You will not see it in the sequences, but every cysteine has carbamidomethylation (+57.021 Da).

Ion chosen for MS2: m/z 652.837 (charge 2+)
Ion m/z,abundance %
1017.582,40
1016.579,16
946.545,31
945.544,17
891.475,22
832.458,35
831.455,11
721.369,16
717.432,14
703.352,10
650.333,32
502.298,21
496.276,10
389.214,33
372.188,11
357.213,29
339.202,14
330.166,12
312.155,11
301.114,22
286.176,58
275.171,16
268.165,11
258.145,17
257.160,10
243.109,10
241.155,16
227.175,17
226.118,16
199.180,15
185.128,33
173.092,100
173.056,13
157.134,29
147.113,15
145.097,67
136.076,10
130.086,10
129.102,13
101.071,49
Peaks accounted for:
* 101.071 = imm(Q)
* 650.333 = y5
* 301.114 = b3
* 891.475 = y8
* 721.369 = y6
* 147.113 = y1
* 129.102 = y1-H2O
* 173.056 = b2
* 130.086 = y1-NH3
Call: GDQIGIAPQMFK 90%
Mods: none
Elemental formula: C58H93N15O17S
Monoisotopic mass: 1303.6595 Da
Matched intensity: 21%
Bonds covered: 6 of 11
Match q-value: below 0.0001
Observed mass: 1303.659 Da
Residues the ladder does not order: G1-D2, G5-I6, P8-F11

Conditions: Material from Dicentrarchus labrax was analysed. Enzyme: trypsin. Spectrometer: Q Exactive.